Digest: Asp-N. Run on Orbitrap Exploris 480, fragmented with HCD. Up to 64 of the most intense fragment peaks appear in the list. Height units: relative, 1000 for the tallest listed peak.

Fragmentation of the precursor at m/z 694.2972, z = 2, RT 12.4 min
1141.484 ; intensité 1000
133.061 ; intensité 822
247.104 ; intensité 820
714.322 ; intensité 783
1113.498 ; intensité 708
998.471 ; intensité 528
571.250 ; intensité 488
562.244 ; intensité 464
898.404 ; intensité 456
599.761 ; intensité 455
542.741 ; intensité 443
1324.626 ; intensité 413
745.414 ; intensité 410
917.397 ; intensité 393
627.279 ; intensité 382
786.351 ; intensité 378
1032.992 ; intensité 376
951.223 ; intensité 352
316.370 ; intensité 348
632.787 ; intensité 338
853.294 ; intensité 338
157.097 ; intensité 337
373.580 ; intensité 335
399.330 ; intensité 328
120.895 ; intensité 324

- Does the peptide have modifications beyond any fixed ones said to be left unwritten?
  Nope.

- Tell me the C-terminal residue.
  N, that is, asparagine.

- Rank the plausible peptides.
  DGPSNRSPSNENN [99%]

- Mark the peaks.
  1141.48: b11 | 133.06: y1 | 247.10: y2 | 714.32: b7 | 1113.50: a11 | 571.25: b11^2 | 562.24: b11-H2O^2 | 898.40: b9 | 599.76: y11-NH3^2 | 917.40: y8 | 627.28: b6

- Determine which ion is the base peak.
  The ion at m/z 1141.484 is b11, corresponding to the first 11 residues (DGPSNRSPSNE), charge 1+.